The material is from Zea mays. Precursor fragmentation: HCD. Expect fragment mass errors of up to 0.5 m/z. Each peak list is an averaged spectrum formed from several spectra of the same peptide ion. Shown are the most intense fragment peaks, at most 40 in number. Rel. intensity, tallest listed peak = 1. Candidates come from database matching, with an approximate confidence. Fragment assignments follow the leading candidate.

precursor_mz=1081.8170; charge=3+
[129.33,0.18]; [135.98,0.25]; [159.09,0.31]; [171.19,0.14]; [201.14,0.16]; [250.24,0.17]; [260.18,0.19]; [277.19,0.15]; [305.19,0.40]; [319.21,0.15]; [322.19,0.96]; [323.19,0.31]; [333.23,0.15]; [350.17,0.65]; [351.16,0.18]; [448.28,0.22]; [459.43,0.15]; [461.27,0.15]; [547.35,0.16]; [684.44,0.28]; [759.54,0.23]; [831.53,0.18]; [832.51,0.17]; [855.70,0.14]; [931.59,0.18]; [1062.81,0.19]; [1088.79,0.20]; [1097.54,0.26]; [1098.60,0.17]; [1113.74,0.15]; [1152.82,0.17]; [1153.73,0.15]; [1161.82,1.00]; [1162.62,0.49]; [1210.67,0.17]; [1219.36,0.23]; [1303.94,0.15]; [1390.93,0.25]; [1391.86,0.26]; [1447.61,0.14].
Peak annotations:
159.09 → Imm-W
319.21 → y(3)
322.19 → a(2)
333.23 → b(2)-NH3
350.17 → b(2)
351.16 → b(2) iso1
448.28 → y(4)
461.27 → b(8)(2+)
547.35 → y(5)
684.44 → y(6)
831.53 → y(7)
1097.54 → y(9)
1098.60 → y(9) iso1
1113.74 → y(18)(2+)
1161.82 → y(19)(2+)
1210.67 → y(10)
1219.36 → y(20)(2+)
1447.61 → y(25)(2+)
Candidate peptides:
1. WYISSGLNPTFDTFDC[+57.0215]Q[+0.9840]LHEFHVEGDK (moderate)
2. WYISSGLN[+0.9840]PTFDTFDC[+57.0215]QLHEFHVEGDK (very weak)